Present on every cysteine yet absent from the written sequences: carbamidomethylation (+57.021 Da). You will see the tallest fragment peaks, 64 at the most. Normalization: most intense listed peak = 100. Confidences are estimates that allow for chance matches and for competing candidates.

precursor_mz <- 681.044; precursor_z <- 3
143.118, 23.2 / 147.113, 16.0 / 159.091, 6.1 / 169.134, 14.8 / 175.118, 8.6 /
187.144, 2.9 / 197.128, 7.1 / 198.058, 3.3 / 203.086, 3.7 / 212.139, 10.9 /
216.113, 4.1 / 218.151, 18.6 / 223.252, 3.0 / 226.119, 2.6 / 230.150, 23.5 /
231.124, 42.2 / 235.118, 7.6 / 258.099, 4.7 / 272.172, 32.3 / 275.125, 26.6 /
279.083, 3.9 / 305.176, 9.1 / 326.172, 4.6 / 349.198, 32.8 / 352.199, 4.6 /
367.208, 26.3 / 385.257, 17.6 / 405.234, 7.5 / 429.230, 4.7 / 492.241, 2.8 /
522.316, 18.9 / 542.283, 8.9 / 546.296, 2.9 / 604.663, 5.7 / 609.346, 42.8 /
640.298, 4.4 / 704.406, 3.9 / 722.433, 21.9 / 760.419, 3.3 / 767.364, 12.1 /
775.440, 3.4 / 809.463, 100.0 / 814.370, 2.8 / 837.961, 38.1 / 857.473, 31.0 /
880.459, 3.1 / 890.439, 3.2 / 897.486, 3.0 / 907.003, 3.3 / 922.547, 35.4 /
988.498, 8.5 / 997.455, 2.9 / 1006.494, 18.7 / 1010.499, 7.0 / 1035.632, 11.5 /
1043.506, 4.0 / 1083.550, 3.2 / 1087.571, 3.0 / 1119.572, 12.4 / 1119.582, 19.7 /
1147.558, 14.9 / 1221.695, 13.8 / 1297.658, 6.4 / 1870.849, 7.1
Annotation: 175.118 = y1 +R, 272.172 = y2 +P, 385.257 = y3 +L, 522.316 = y4 +H, 609.346 = y5 +S, 305.176 = y5²⁺, 722.433 = y6 +L, 809.463 = y7 +S, 405.234 = y7²⁺, 922.547 = y8 +I, 1035.632 = y9 +L, 1221.695 = y11 +GE, 837.961 = y15²⁺, 604.663 = y16³⁺ +H, 230.150 = b2 +TK, 367.208 = b3 +H, 1006.494 = b9, 1119.582 = b10 +L, 897.486 = y16-H2O²⁺, 212.139 = b2-H2O, 349.198 = b3-H2O, 169.134 = internal-PV-CO, 197.128 = internal-PV, 235.118 = internal-HP, 326.172 = internal-PVE, 640.298 = internal-PVEQGE
Candidate sequences:
1) TKHPVEQGELISLSHLPR - confident, 99%
Chemical formula: C90H149N27O27; Source protein: Putative phosphosulfolactate synthase (NVIE_028040, A0A060HPL5); Precursor neutral mass: 2040.110 Da

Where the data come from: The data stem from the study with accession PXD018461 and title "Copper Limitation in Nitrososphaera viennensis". The sample was obtained from Nitrososphaera viennensis EN76. The sample: strain: EN76; material: cells; treatment: copper limitation (TETA chelator); time: 13 days; extract: TRIzol protein extract. Digested with trypsin. Acquisition was done on Q Exactive Plus. The peak lists were processed by MaxQuant, which moves fragments of known charge to their 1+ m/z.